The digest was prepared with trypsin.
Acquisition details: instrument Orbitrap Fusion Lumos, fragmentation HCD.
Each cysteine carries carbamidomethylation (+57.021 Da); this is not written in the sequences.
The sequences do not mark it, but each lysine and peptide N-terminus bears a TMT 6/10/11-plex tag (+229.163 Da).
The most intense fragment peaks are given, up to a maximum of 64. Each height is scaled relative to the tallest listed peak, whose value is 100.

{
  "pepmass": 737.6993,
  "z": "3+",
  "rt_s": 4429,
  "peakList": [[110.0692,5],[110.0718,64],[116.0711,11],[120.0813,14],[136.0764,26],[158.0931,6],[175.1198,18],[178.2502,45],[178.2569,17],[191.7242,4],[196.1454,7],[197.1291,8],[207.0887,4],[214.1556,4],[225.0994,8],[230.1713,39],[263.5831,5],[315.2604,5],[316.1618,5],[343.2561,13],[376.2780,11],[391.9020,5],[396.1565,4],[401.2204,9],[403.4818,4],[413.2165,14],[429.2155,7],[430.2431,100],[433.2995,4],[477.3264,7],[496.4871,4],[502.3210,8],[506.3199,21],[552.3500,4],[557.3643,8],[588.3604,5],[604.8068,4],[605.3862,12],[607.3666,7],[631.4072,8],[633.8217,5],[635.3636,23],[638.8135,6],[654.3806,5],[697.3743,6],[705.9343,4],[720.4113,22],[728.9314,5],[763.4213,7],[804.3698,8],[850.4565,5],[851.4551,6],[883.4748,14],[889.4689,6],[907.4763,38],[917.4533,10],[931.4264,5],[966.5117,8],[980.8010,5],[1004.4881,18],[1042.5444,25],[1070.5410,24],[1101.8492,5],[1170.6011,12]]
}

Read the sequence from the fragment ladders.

The precursor ion at m/z 737.6993 carries charge 3+, so its neutral mass is 2210.076 Da.

y-ion ladder, read starting at the C-terminus, from H2O plus a proton (19.018):
y1 175.1198: +156.1020 = R
y 430.2431: +255.1233 = a gap, not read here
y 804.3698: +374.1267 = a gap, not read here
y 917.4533: +113.0835 = L/I
y 1004.4881: +87.0348 = S
Going from the last y ion to the whole peptide (MH+): 1206.60 = a gap, not read here

b ladder as read from the N-terminus, with a proton (1.007) as the base:
b1 343.2561: +342.2488 = L/I with the terminal +229.16
b2 506.3199: +163.0638 = Y
b3 635.3636: +129.0437 = E
b4 763.4213: +128.0577 = Q
b5 850.4565: +87.0352 = S
b6 907.4763: +57.0198 = G
b7 1070.5410: +163.0647 = Y

Joining the ladders at b 1070.5410 and y 1004.4881: 137.06 = H

Putting the steps together: LYEQSGYHSL<gap 374.1267><gap 255.1233>R. This is not a full sequence. Each L may be isoleucine.

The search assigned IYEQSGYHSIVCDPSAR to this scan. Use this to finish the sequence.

VC[+57.0215]D weighs 374.126, for the gap of 374.1267.
PSA weighs 255.122, for the gap of 255.1233.
Calculated mass 2210.063 Da; observed 2210.076 Da.

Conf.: very high, 99%
Annotated peaks: Imm-H = 110.0718; Imm-Y = 136.0764; y1-NH3 = 158.0931; y1 = 175.1198; internal HS-H2O = 207.0887; internal HS = 225.0994; tag ion = 230.1713; a1 = 315.2604; y3-NH3 = 316.1618; b1 = 343.2561; y4-NH3 = 413.2165; y4 = 430.2431; b2 = 506.3199; a3 = 607.3666; b3 = 635.3636; b9-H2O²⁺ = 638.8135; b4 = 763.4213; y7 = 804.3698; b5 = 850.4565; b6-H2O = 889.4689; b6 = 907.4763; y8 = 917.4533; y9 = 1004.4881; a7 = 1042.5444; b7 = 1070.5410